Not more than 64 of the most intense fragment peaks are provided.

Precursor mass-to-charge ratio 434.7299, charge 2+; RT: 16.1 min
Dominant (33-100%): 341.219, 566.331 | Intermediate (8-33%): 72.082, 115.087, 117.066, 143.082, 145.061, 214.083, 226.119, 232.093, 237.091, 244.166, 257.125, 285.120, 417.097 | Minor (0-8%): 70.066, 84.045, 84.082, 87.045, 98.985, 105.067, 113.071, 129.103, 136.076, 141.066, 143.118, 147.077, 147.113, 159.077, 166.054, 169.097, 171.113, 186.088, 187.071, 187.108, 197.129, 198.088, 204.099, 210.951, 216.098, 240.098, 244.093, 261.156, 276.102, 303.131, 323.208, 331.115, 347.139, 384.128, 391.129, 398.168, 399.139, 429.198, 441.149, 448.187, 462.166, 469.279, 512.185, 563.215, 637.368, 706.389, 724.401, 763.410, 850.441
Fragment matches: 147.113 y_1+, 244.166 y_2+, 341.219 y_3+, 469.279 y_4+, 566.331 y_5+, 637.368 y_6+, 724.401 y_7+, 145.061 b_2+, 232.093 b_3+, 303.131 b_4+, 129.103 y_1-H2O+, 323.208 y_3-H2O+, 706.389 y_7-H2O+, 763.410 y_8-H2O+, 214.083 b_3-H2O+, 285.120 b_4-H2O+, 117.066 a_2+, 204.099 a_3+, 141.066 SA-H2O internal, 159.077 SA internal, 169.097 AP internal, 198.088 GSA-H2O internal, 216.098 GSA internal, 226.119 PQ internal, 70.066 imm. P, 84.045 imm. Q-NH3, 84.082 imm. K-NH3
Potential peptides:
1. SGSAPQPPK - 99%
PTMs: none | Molecular formula: C37H61N11O13 | Matched intensity: 65% | Backbone bonds with an ion: 7 of 8 | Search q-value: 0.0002 | Protein match: Axonemal dynein light intermediate polypeptide 1 (DNALI1, O14645) | Location: 41-49 | Measured neutral mass: 867.445 Da

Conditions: Organism: Homo sapiens. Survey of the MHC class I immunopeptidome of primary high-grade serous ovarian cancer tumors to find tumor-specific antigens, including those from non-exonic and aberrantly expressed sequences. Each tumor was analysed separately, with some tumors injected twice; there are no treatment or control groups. Sample details: material: ovarian tumor tissue; clinical group: high-grade serous ovarian carcinoma; extract: MHC class I immunoprecipitated peptides (W6/32). Sample preparation did not include digestion with a protease. Acquisition instrument: Q Exactive HF.